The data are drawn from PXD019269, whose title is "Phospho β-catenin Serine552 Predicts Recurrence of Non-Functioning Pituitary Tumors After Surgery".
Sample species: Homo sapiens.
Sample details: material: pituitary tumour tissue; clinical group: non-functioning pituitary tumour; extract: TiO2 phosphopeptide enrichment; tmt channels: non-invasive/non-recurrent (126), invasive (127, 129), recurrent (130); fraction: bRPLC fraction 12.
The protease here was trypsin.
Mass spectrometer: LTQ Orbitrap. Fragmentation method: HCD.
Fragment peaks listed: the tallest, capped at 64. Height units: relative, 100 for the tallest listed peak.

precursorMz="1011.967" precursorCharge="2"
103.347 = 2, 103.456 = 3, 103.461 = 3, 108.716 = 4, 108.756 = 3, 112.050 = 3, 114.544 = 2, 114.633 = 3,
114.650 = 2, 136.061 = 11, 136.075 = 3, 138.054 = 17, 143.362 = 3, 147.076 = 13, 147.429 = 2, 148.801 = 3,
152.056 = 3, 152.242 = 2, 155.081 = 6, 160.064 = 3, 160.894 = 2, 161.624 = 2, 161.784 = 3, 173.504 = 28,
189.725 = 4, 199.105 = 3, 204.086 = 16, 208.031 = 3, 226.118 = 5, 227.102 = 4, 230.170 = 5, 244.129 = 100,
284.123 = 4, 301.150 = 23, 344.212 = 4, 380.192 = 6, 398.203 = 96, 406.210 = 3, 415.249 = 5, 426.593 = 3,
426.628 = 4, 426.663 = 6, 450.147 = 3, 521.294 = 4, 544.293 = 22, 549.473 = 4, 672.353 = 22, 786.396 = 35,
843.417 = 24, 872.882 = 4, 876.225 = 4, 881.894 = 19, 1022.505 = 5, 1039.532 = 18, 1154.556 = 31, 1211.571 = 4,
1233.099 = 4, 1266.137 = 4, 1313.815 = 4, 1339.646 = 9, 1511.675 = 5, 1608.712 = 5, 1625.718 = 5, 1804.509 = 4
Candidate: (tmt)-NAEQNGPVDGQGDNPGPQ
Conf.: near certain
Formula: C79[13C]4H128N25[15N]O33; Explained intensity: 69%; Backbone bonds with an ion: 15 of 17; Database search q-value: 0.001; Protein's organism: Homo sapiens; Neutral mass: 2021.919 Da; Specificity: one end was not made by the enzyme; Order not shown by the fragments: P7-V8, G12-D13
Fragment assignments: y1 (147.08), y2 (244.13), y3 (301.15), y4 (398.20), y16 (1608.71), b1 (344.21), b2 (415.25), b3 (544.29), b4 (672.35), b5 (786.40), b6 (843.42), b8 (1039.53), b9 (1154.56), b10 (1211.57), b11 (1339.65), b13 (1511.68), b14 (1625.72), y2-H2O (226.12), y2-NH3 (227.10), y3-NH3 (284.12), y4-H2O (380.19), b8-NH3 (1022.51), int. GP (155.08), cleaved tag (230.17)